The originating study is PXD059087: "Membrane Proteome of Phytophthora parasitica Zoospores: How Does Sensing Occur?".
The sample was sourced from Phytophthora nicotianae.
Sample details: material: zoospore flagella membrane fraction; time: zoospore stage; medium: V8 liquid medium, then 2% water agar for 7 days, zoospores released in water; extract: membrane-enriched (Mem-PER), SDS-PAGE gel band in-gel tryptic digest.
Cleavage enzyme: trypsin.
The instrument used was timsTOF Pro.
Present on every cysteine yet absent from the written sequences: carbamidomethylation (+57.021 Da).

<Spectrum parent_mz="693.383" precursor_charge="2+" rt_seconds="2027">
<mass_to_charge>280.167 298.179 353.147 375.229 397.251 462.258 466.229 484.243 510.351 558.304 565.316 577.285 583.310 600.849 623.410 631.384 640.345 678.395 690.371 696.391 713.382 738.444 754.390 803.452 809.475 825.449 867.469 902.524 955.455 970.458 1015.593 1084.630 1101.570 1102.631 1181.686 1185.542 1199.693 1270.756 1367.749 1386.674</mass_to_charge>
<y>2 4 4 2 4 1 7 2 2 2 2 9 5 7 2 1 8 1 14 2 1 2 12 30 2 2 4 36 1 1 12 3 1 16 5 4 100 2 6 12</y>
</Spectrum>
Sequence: DAPSIVILDSVEK
Confidence: 99%
Modifications: none
Formula: C61H104N14O22
Bonds covered: 9 of 12
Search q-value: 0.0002
Peptide ends: one end was not made by the enzyme
What each peak is: 375.229 y3, 462.258 y4, 577.285 y5, 690.371 y6, 803.452 y7, 902.524 y8, 1015.593 y9, 1102.631 y10, 1199.693 y11, 484.243 b5, 583.310 b6, 696.391 b7, 809.475 b8, 1084.630 y10-H2O, 1181.686 y11-H2O, 353.147 b4-H2O, 466.229 b5-H2O, 678.395 b7-H2O, 280.167 internal PSI-H2O, 298.179 internal PSI